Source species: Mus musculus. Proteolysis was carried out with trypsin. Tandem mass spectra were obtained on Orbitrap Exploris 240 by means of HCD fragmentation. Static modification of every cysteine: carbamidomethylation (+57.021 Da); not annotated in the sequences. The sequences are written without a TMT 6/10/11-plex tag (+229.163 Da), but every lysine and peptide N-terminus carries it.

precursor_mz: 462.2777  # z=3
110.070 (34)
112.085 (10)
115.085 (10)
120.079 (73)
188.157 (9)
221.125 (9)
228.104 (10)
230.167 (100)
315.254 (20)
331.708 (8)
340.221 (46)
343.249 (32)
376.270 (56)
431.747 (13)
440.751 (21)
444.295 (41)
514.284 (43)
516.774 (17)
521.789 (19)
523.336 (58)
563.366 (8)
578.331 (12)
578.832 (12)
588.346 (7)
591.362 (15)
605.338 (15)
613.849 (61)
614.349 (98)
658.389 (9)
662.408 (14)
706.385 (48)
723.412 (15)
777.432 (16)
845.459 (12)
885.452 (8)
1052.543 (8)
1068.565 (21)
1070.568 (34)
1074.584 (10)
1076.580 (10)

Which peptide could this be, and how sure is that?
ITFDRFK, 0.99

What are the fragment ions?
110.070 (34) unknown
112.085 (10) imm R-NH3
115.085 (10) unknown
120.079 (73) imm F
188.157 (9) unknown
221.125 (9) unknown
228.104 (10) unknown
230.167 (100) cleaved tag
315.254 (20) a1
331.708 (8) y3-NH3 2+
340.221 (46) y3 2+
343.249 (32) b1
376.270 (56) y1
431.747 (13) b5 2+
440.751 (21) unknown
444.295 (41) b2
514.284 (43) unknown
516.774 (17) unknown
521.789 (19) y6 2+
523.336 (58) y2
563.366 (8) a3
578.331 (12) unknown
578.832 (12) unknown
588.346 (7) unknown
591.362 (15) b3
605.338 (15) unknown
613.849 (61) unknown
614.349 (98) unknown
658.389 (9) unknown
662.408 (14) y3-NH3
706.385 (48) b4
723.412 (15) unknown
777.432 (16) y4-NH3
845.459 (12) b5-NH3
885.452 (8) unknown
1052.543 (8) unknown
1068.565 (21) unknown
1070.568 (34) unknown
1074.584 (10) unknown
1076.580 (10) unknown

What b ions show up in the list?
b1, b2, b3, b4 and b5.

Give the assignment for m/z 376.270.
mz=376.270; ion=y1; description=the last residue (K), charge 1+

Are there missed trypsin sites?
Cleavage did not occur after R5; the total is 1.

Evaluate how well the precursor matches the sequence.
The mass error is -12.1 ppm, as the calculated m/z is 462.2833.